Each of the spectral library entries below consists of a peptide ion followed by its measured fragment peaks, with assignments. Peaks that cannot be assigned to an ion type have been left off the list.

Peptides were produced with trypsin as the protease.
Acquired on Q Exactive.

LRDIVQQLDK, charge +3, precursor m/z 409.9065
- 86.097, int 58 imm(L/I)
- 88.040, int 2 imm(D)
- 101.072, int 40 imm(Q)
- 129.102, int 30 y(1)-H2O
- 130.086, int 24 y(1)-NH3
- 147.113, int 41 y(1)
- 201.124, int 5 internal DI-CO
- 229.118, int 4 internal DI
- 244.129, int 7 y(2)-H2O
- 245.113, int 3 y(2)-NH3
- 253.166, int 5 b(2)-NH3
- 262.140, int 34 y(2)
- 270.192, int 5 b(2)
- 357.177, int 3 internal QLD
- 357.224, int 4 a(3)
- 368.193, int 1 b(3)-NH3
- 375.224, int 22 y(3)
- 385.220, int 75 b(3)
- 470.309, int 29 a(4)
- 485.236, int 2 internal QQLD
- 485.272, int 9 y(4)-H2O
- 486.256, int 17 y(4)-NH3
- 498.304, int 100 b(4)
- 503.283, int 10 y(4)
- 569.377, int 16 a(5)
- 597.372, int 29 b(5)
- 613.330, int 9 y(5)-H2O
- 614.315, int 33 y(5)-NH3
- 631.342, int 11 y(5)
- 725.431, int 5 b(6)
- 853.490, int 1 b(7)
Match confidence: 99%

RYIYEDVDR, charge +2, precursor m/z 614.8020
- 86.097, int 23 imm(L/I)
- 102.055, int 4 imm(E)
- 112.087, int 17 imm(R-NH3)
- 136.076, int 17 imm(Y)
- 157.108, int 13 y(1)-H2O
- 158.092, int 7 y(1)-NH3
- 175.119, int 100 y(1)
- 245.077, int 3 internal ED
- 273.119, int 5 y(2)-NH3
- 372.188, int 3 y(3)-NH3
- 389.214, int 36 y(3)
- 504.241, int 5 y(4)
- 606.287, int 4 p-NH3++
- 823.360, int 13 b(6)-NH3
- 840.389, int 40 b(6)
- 1054.481, int 17 b(8)
- 1072.490, int 6 y(8)
Match confidence: 95%

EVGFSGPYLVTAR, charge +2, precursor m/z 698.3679
- 102.055, int 6 a(1)
- 120.081, int 100 imm(F)
- 129.102, int 55 internal VG-CO
- 136.076, int 11 imm(Y)
- 155.081, int 9 internal GP
- 157.097, int 16 internal VG
- 175.119, int 13 y(1)
- 177.102, int 24 internal GF-CO
- 201.123, int 81 a(2)
- 205.097, int 9 internal GF
- 211.108, int 26 b(2)-H2O
- 229.118, int 18 b(2)
- 235.107, int 3 internal FS
- 246.156, int 5 y(2)
- 268.129, int 9 b(3)-H2O
- 274.119, int 3 internal GFS-H2O
- 286.140, int 11 b(3)
- 292.129, int 7 internal GFS
- 347.204, int 18 y(3)
- 446.271, int 17 y(4)
- 559.356, int 9 y(5)
- 722.420, int 7 y(6)
- 819.473, int 33 y(7)
- 876.494, int 45 y(8)
- 945.514, int 5 y(9)-H2O
- 963.526, int 60 y(9)
- 1110.592, int 8 y(10)
- 1167.616, int 38 y(11)
Match confidence: 99%

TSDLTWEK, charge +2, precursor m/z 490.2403
- 74.061, int 73 a(1)
- 84.045, int 20 imm(E-H2O)
- 84.081, int 27 imm(K-NH3)
- 86.097, int 100 imm(L/I)
- 88.040, int 5 imm(D)
- 102.055, int 12 imm(E)
- 129.102, int 45 y(1)-H2O
- 130.086, int 17 y(1)-NH3
- 147.113, int 24 y(1)
- 159.092, int 13 imm(W)
- 161.092, int 42 a(2)
- 171.077, int 10 b(2)-H2O
- 189.087, int 17 b(2)
- 258.145, int 7 y(2)-H2O
- 276.156, int 8 y(2)
- 286.103, int 5 b(3)-H2O
- 462.235, int 10 y(3)
- 563.282, int 12 y(4)
- 676.369, int 11 y(5)
- 791.394, int 14 y(6)
- 878.426, int 5 y(7)
Match confidence: 99%

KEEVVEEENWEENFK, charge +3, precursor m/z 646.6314
- 147.113, int 37 y(1)
- 159.092, int 100 imm(W)
- 201.123, int 27 internal EV-CO
- 216.098, int 5 internal EN-CO
- 226.083, int 11 internal EN-H2O
- 229.119, int 28 internal EV
- 231.098, int 5 internal EE-CO
- 240.134, int 18 b(2)-H2O
- 241.082, int 26 internal EE-H2O
- 244.093, int 10 internal EN
- 258.145, int 15 b(2)
- 259.093, int 20 internal EE
- 294.181, int 26 y(2)
- 316.129, int 5 internal WE
- 328.187, int 5 internal EVV
- 340.150, int 5 internal EEV-H2O
- 358.161, int 9 internal EEV
- 369.177, int 11 b(3)-H2O
- 387.188, int 10 b(3)
- 408.224, int 27 y(3)
- 468.245, int 9 b(4)-H2O
- 486.257, int 22 b(4)
- 519.257, int 17 y(4)-H2O
- 537.267, int 25 y(4)
- 557.329, int 11 a(5)
- 585.325, int 32 b(5)
- 648.299, int 16 y(5)-H2O
- 666.310, int 50 y(5)
- 714.367, int 18 b(6)
- 843.410, int 14 b(7)
- 852.389, int 24 y(6)
- 949.406, int 12 y(7)-NH3
- 966.430, int 13 y(7)
- 972.450, int 6 b(8)
- 1086.494, int 16 b(9)
Match confidence: 99%